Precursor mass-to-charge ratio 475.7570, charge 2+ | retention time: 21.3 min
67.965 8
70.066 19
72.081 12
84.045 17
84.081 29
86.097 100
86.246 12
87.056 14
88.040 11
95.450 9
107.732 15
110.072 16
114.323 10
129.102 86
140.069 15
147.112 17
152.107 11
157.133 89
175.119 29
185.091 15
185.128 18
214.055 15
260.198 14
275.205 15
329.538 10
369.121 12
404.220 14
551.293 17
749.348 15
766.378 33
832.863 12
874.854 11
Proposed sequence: ALNTFQTR (95%)
Mass error: +1.4 ppm | Share of listed intensity explained: 46% | Cleavages seen: 4 of 7 | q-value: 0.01 | Protein match: alanine--glyoxylate transaminase (ASPBRDRAFT_41831, A0A1L9UR42) | Residues: 215-222 | Organism: Aspergillus brasiliensis | Observed mass: 949.499 Da
Assigned peaks: 84.045 [imm. Q-NH3], 86.097 [imm. L/I], 87.056 [imm. N], 157.133 [a2], 175.119 [y1], 185.128 [b2], 404.220 [y3], 551.293 [y4], 766.378 [y6]

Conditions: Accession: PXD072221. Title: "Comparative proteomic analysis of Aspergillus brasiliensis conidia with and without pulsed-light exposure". Sample species: Aspergillus brasiliensis CBS 101740. Conditions of this sample: strain: CBS 101740; material: conidia; treatment: pulsed light; dose: 1.24 J/cm2. For digestion, trypsin was used. Data were collected on Q Exactive HF.